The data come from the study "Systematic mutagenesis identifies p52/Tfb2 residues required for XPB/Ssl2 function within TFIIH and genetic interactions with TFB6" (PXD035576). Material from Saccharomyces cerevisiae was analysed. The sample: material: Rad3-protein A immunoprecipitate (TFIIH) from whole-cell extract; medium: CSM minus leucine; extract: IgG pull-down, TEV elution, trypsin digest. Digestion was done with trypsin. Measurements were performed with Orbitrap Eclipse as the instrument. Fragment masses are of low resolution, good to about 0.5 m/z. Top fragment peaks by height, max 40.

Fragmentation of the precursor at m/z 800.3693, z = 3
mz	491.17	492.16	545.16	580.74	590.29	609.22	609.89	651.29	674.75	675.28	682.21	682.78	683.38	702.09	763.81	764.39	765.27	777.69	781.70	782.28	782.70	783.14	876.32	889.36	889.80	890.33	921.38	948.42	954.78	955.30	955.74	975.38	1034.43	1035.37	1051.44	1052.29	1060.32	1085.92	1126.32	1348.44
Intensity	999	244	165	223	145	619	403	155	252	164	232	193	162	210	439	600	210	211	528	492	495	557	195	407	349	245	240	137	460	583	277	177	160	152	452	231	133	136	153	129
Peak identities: 1051.44 = y9+; 876.32 = b9+; 545.16 = b12++; 580.74 = b13++; 609.22 = b14++; 1348.44 = b15+; 674.75 = b15++; 889.36 = b19++; 955.30 = b20++; 1034.43 = y9-NH3+; 491.17 = y4+ or b4+; 1052.29 = y9+ 13C
Call: YQQATAAAAAAAAGMPGQFMPPMF (prob. 60%)